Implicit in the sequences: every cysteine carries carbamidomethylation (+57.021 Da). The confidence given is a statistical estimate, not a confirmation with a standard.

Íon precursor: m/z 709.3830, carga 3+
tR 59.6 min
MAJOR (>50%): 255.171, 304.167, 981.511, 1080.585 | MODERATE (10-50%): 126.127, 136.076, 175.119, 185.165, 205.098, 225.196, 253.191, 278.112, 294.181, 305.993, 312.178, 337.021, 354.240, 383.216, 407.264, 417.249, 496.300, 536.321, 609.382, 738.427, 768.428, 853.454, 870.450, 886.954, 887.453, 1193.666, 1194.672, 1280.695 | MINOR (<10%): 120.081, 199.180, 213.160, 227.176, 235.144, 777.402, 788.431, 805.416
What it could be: {"(+42.01)-VLVYNNTSIVQDEILAHR": "firm"}
Modifications: acetylation on the N-terminus
Calculated monoisotopic mass: 2125.1168 Da
Intensity explained: 67%
Backbone bonds with an ion: 14 of 17
Protein's organism: Homo sapiens
Precursor neutral mass: 2125.127 Da
Ions assigned: {"b2": 255.171, "y9": 1080.585, "y8": 981.511, "imm. Y": 136.076, "y7": 853.454, "y4": 496.300, "y6": 738.427, "y3": 383.216, "y11": 1280.695, "y15++ 13C": 887.453, "int. LV-CO": 185.165, "y15++": 886.954, "y1": 175.119, "b3": 354.240, "y10 13C": 1194.672, "y10": 1193.666, "y5": 609.382, "y2": 312.178, "int. YN": 278.112, "y14++": 805.416, "int. LV": 213.160, "a2": 227.176}

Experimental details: Sample from Homo sapiens. Proteins were digested with trypsin. Fragmentation | HCD.